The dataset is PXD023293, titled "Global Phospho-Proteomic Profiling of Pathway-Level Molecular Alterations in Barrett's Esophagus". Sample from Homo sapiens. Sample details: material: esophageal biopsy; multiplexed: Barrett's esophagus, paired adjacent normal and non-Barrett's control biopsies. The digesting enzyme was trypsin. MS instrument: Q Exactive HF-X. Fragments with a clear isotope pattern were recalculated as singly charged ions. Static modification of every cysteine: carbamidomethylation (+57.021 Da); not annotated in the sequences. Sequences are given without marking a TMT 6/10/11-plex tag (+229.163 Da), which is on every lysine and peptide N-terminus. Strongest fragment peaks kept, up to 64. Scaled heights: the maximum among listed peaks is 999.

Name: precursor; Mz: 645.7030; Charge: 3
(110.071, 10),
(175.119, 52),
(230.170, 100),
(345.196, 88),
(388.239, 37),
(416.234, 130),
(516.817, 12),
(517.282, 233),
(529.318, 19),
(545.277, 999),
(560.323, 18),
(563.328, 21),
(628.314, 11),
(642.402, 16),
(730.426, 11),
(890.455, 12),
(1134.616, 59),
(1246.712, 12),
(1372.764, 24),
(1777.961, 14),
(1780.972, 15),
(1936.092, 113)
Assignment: MLSNKPQDFQIR (90%)
Calculated monoisotopic mass: 1934.0813 Da
Backbone bonds with an ion: 3 of 11
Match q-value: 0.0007
Protein match: Myoferlin (MYOF, Q9NZM1)
Organism: Homo sapiens
Peak assignments: 175.12 [y1], 563.33 [y4], 516.82 [b5²⁺], 1372.76 [b8], 230.17 [intact tag]